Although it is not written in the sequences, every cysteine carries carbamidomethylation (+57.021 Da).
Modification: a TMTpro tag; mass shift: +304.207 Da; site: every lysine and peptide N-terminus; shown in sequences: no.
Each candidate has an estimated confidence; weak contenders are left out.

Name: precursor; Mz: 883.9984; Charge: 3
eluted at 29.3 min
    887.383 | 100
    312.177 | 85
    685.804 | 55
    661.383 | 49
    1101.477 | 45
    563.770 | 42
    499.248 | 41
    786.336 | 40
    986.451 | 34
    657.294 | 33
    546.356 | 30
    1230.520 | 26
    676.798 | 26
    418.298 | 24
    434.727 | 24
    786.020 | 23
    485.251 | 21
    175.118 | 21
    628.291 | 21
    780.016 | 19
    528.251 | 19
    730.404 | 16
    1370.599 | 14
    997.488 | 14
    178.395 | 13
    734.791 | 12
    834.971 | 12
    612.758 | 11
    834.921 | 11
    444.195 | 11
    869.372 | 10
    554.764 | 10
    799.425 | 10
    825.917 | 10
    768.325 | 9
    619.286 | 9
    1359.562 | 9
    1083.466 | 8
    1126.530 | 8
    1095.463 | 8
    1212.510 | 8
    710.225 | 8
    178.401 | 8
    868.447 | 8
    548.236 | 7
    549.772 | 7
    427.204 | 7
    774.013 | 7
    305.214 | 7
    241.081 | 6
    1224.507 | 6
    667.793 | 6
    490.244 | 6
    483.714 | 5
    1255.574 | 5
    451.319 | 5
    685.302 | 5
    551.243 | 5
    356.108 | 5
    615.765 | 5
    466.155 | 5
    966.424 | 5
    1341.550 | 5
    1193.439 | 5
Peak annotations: y1 +R (175.118); y2 +H (312.177); y3 +D (427.204); y4 +T (528.251); y5 +E (657.294); y6 +E (786.336); y7 +T (887.383); y7++ (444.195); y8 +V (986.451); y9 +D (1101.477); y9++ (551.243); y10 +E (1230.520); y10++ (615.765); y11 +E (1359.562); b1 +L (418.298); b2 +Q (546.356); b3 +D (661.383); y6-H2O (768.325); y7-H2O (869.372); y9-H2O (1083.466); y10-H2O (1212.510); y11-H2O (1341.550); b4-H3PO4 (730.404); b7-H3PO4 (1193.439); whole tag (305.214)
Candidate: LQDS[Phospho]S[Phospho]S[Phospho]EEEDVTEETDHR [98%]
Modifications: phosphorylation on S4, phosphorylation on S5 and phosphorylation on S6
Monoisotopic mass: 2648.9730 Da
Error: +0.1 ppm
Share of listed intensity explained: 54%
Backbone bonds with an ion: 14 of 17
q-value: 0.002
Precursor neutral mass: 2648.973 Da
Order not shown by the fragments: S4-E7

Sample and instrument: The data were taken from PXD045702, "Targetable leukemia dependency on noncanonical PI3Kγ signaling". The sample originates from Homo sapiens. Sample details: extract: phosphopeptide enrichment (Fe-NTA). Proteolytic enzyme: trypsin. Spectra were acquired by HCD fragmentation; the instrument was Orbitrap Fusion Lumos.